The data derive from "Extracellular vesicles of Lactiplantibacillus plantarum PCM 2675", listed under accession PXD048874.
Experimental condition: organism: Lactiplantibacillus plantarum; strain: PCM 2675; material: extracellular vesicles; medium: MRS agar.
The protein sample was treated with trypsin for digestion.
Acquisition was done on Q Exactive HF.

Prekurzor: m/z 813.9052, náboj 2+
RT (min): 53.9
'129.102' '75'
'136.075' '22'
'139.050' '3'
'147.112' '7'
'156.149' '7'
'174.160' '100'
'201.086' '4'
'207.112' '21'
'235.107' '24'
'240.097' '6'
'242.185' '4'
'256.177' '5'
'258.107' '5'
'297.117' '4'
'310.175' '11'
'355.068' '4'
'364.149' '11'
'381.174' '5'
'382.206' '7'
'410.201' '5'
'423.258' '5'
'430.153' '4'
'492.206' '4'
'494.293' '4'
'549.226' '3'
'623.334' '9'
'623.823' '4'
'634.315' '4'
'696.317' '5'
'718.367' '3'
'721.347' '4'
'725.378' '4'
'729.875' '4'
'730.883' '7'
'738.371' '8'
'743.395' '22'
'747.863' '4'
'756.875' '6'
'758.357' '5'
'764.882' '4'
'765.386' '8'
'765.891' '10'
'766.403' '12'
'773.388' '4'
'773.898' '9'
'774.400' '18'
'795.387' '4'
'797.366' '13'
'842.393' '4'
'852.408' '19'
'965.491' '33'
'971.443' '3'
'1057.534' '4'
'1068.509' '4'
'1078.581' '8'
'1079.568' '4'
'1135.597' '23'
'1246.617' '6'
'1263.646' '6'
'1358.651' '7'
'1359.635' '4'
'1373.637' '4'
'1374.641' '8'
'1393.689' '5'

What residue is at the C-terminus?
Lysine, written K.

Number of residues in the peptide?
Its length is 14 residues.

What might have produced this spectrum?
YAEQGIINDEALYK
Estimated confidence: 0.99

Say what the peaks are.
147.11 is y1; 310.18 is y2; 423.26 is y3; 494.29 is y4; 623.33 is y5; 738.37 is y6; 852.41 is y7; 965.49 is y8; 1078.58 is y9; 1135.60 is y10; 1263.65 is y11; 235.11 is b2; 364.15 is b3; 492.21 is b4; 549.23 is b5; 129.10 is y1-H2O; 721.35 is y6-NH3; 1246.62 is y11-NH3; 623.82 is y11-NH3^2+; 758.36 is b7-NH3; 207.11 is a2; 430.15 is int. NDEA; 136.08 is imm(Y)